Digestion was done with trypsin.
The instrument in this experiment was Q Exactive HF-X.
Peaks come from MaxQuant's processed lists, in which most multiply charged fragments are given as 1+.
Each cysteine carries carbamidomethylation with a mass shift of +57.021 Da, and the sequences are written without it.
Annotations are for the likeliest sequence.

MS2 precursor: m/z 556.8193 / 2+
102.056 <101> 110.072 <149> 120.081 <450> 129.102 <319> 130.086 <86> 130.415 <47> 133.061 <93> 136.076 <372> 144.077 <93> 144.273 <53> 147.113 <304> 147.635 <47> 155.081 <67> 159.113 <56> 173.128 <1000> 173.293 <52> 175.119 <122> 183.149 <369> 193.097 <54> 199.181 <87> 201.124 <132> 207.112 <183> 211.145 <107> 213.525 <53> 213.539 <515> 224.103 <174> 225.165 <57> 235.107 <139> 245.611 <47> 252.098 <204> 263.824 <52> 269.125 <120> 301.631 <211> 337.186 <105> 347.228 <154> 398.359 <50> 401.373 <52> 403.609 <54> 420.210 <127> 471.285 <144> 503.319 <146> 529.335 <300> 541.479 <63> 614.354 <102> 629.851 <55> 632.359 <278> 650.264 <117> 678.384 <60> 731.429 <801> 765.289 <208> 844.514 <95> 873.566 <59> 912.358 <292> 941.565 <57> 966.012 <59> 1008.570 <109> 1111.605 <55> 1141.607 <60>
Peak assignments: 147.11 -> y1 +K, 347.23 -> y3 +TV, 503.32 -> y5 +GV, 632.36 -> y6 +E, 731.43 -> y7 +V, 844.51 -> y8 +I, 941.57 -> y9 +P, 471.29 -> y9++, 269.13 -> b3 +NGP, 129.10 -> y1-H2O, 130.09 -> y1-NH3, 614.35 -> y6-H2O, 252.10 -> b3-NH3, 144.08 -> a2, 102.06 -> imm(E)
Top hit: NGPIVEGVTVK, 99%
Modifications: none | Precursor mass error: +0.3 ppm | Explained intensity: 32% | Bonds covered: 7 of 10 | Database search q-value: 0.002 | Neutral mass: 1111.624 Da | Order not fixed by the main ion series: N1-G2, G7-V8, T9-V10